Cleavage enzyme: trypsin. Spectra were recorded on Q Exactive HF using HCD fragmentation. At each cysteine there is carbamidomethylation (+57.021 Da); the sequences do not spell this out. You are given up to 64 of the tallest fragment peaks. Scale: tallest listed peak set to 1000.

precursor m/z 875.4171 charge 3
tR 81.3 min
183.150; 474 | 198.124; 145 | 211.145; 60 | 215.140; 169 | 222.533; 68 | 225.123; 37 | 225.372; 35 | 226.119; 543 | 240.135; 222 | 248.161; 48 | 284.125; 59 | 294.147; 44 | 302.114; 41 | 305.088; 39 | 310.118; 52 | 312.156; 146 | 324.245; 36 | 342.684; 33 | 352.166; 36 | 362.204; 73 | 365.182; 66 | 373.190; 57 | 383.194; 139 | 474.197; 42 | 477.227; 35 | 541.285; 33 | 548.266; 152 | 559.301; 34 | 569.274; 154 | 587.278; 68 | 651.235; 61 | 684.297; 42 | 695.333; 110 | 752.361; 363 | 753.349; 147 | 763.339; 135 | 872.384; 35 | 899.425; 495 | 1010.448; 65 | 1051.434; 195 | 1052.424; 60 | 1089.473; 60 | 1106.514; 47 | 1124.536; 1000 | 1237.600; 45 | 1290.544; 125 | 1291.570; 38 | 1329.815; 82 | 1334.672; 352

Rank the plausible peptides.
* ELSAWDSFDPAAPLPQFGFADNTK (confidence 99%)

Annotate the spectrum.
248.161: y2, 362.204: y3, 477.227: y4, 548.266: y5, 695.333: y6, 752.361: y7, 899.425: y8, 1124.536: y10, 1237.600: y11, 1334.672: y12, 587.278: b5, 1051.434: b9, 1290.544: b12, 1010.448: y9-NH3, 1106.514: y10-H2O, 225.123: b2-H2O, 312.156: b3-H2O, 383.194: b4-H2O, 569.274: b5-H2O, 684.297: b6-H2O, 215.140: a2, 183.150: PL-CO internal, 198.124: PQ-CO internal, 211.145: PL internal, 226.119: PQ internal, 240.135: PAA internal, 284.125: DPA internal, 302.114: WD internal, 352.166: FGF internal

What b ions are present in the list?
b5, b9 and b12.

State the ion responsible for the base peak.
Peak at m/z 1124.536, assigned y10: the last 10 residues (PQFGFADNTK), charge 1+.